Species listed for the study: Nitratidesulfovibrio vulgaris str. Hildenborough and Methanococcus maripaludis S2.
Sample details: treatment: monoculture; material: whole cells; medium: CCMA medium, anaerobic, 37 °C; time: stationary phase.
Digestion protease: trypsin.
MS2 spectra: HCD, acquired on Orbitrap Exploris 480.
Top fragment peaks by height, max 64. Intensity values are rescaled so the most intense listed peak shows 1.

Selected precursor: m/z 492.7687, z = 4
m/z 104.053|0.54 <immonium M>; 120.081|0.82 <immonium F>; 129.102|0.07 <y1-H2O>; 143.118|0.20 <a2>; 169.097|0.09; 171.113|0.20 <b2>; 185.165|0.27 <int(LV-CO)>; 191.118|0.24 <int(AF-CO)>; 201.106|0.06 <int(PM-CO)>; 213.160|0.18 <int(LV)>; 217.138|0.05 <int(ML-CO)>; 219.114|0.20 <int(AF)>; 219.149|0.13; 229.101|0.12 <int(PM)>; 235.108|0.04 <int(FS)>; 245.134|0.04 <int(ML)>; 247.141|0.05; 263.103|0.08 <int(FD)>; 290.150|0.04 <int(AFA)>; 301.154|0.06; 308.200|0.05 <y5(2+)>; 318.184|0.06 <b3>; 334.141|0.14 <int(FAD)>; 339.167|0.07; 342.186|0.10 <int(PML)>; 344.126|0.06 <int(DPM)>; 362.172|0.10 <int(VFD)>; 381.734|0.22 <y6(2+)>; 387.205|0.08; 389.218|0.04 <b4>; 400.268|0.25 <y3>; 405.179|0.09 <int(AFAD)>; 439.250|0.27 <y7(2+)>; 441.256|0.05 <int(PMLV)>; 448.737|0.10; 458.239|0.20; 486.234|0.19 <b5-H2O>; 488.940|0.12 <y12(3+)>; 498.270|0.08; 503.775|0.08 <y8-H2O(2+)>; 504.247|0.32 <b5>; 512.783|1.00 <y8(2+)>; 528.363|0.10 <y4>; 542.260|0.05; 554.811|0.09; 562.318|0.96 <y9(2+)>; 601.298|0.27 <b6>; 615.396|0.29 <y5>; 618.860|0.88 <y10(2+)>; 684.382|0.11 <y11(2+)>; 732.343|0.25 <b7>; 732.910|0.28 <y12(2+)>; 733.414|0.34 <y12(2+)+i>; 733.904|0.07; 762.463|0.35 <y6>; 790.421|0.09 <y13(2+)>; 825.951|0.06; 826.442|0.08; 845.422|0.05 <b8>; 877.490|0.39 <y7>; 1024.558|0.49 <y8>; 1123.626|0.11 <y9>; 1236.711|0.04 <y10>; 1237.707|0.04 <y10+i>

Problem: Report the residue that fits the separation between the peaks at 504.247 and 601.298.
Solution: A gap of 97.051 fits proline (P), residue mass 97.053.

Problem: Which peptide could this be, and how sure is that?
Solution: VAFADPMLVFDFSKPRK - secure

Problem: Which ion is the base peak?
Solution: The ion at m/z 512.783 is y8(2+), corresponding to the last 8 residues (FDFSKPRK), charge 2+.

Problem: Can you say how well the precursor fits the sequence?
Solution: The computed m/z is 492.7657; the error is therefore +6.0 ppm.